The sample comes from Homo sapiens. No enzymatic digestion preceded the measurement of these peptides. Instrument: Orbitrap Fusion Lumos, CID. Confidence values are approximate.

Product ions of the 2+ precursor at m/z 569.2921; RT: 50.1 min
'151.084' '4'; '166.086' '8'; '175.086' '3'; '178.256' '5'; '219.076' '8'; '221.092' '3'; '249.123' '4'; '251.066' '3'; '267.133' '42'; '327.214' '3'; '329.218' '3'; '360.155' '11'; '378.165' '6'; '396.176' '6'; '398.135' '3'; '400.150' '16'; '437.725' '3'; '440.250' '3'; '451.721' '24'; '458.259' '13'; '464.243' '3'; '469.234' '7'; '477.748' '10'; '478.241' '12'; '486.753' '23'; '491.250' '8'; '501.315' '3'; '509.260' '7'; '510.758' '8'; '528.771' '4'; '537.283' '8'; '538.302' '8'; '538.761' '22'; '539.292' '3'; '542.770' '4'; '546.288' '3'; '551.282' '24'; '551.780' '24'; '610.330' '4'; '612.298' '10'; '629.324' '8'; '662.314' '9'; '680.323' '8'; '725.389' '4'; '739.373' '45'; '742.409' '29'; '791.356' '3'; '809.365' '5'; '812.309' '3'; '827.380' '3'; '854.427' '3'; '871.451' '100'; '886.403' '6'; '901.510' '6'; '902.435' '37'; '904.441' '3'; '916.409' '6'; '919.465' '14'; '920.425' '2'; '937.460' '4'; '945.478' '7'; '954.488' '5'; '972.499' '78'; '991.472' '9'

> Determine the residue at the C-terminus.
Residue: phenylalanine (F).

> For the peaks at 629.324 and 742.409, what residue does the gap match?
The two peaks differ by 113.085; this matches leucine or isoleucine (L/I), residue mass 113.084.

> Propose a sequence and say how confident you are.
KSLEGNLETF (0.99)

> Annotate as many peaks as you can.
y_1 at 166.086 | y_2-H2O at 249.123 | y_2 at 267.133 | b_3 at 329.218 | y_3-H2O at 378.165 | y_3 at 396.176 | b_4-H2O at 440.250 | b_4 at 458.259 | b_9-H2O++ at 477.748 | b_9-NH3++ at 478.241 | b_9++ at 486.753 | y_4-H2O at 491.250 | y_4 at 509.260 | b_6-NH3 at 612.298 | b_6 at 629.324 | y_6-H2O at 662.314 | y_6 at 680.323 | b_7-NH3 at 725.389 | b_7 at 742.409 | y_7-H2O at 791.356 | y_7 at 809.365 | b_8-NH3 at 854.427 | b_8 at 871.451 | y_8-H2O at 904.441 | b_9-H2O at 954.488 | b_9 at 972.499 | y_9-H2O at 991.472

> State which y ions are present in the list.
y1, y2, y3, y4, y6 and y7.

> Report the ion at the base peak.
m/z 871.451 is b_8: the first 8 residues (KSLEGNLE), charge 1+.